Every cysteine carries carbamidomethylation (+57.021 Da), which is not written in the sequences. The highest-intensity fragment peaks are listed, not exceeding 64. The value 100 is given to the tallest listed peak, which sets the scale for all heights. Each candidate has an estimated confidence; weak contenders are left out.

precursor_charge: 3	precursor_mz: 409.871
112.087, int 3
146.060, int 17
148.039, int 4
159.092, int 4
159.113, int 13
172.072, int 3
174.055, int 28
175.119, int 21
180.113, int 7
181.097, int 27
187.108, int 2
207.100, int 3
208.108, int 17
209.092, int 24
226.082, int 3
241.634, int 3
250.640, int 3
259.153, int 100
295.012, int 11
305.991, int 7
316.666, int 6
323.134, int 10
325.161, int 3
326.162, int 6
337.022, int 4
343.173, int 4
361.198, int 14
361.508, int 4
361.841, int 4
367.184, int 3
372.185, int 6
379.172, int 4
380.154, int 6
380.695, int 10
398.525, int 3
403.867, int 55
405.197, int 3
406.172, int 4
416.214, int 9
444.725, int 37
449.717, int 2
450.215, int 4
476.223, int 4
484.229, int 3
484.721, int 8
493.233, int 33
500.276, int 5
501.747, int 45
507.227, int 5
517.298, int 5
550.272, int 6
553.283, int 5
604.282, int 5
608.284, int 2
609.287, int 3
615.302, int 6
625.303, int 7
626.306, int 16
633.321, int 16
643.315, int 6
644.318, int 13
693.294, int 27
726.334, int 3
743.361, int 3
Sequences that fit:
* QPNGAQDWRR (0.99)
Modified residues: none; Elemental formula: C51H78N20O16; Cleavages seen: 8 of 9; Neutral mass: 1226.591 Da
Assigned peaks:
112.087, int 3 [R-NH3 immonium]
146.060, int 17 [n/a]
148.039, int 4 [n/a]
159.092, int 4 [W immonium]
159.113, int 13 [n/a]
172.072, int 3 [NG internal]
174.055, int 28 [n/a]
175.119, int 21 [y(1)]
180.113, int 7 [n/a]
181.097, int 27 [n/a]
187.108, int 2 [n/a]
207.100, int 3 [n/a]
208.108, int 17 [b(2)-H2O]
209.092, int 24 [b(2)-NH3]
226.082, int 3 [n/a]
241.634, int 3 [n/a]
250.640, int 3 [y(3)-NH3^2]
259.153, int 100 [y(3)^2]
295.012, int 11 [n/a]
305.991, int 7 [n/a]
316.666, int 6 [y(4)^2]
323.134, int 10 [b(3)-NH3]
325.161, int 3 [n/a]
326.162, int 6 [n/a]
337.022, int 4 [n/a]
343.173, int 4 [n/a]
361.198, int 14 [n/a]
361.508, int 4 [n/a]
361.841, int 4 [n/a]
367.184, int 3 [y(9)^3]
372.185, int 6 [y(5)-NH3^2]
379.172, int 4 [b(4)-H2O]
380.154, int 6 [b(4)-NH3]
380.695, int 10 [y(5)^2]
398.525, int 3 [n/a]
403.867, int 55 [parent-H2O^3]
405.197, int 3 [n/a]
406.172, int 4 [n/a]
416.214, int 9 [y(6)^2]
444.725, int 37 [y(7)^2]
449.717, int 2 [n/a]
450.215, int 4 [n/a]
476.223, int 4 [n/a]
484.229, int 3 [n/a]
484.721, int 8 [n/a]
493.233, int 33 [y(8)-NH3^2]
500.276, int 5 [y(3)-NH3]
501.747, int 45 [y(8)^2]
507.227, int 5 [n/a]
517.298, int 5 [y(3)]
550.272, int 6 [y(9)^2]
553.283, int 5 [n/a]
604.282, int 5 [n/a]
608.284, int 2 [n/a]
609.287, int 3 [n/a]
615.302, int 6 [y(4)-NH3]
625.303, int 7 [n/a]
626.306, int 16 [n/a]
633.321, int 16 [n/a]
643.315, int 6 [n/a]
644.318, int 13 [n/a]
693.294, int 27 [b(7)-H2O]
726.334, int 3 [n/a]
743.361, int 3 [y(5)-NH3]

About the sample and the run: The sample is from Homo sapiens. Protein cleavage by trypsin. Fragment ions were generated by HCD.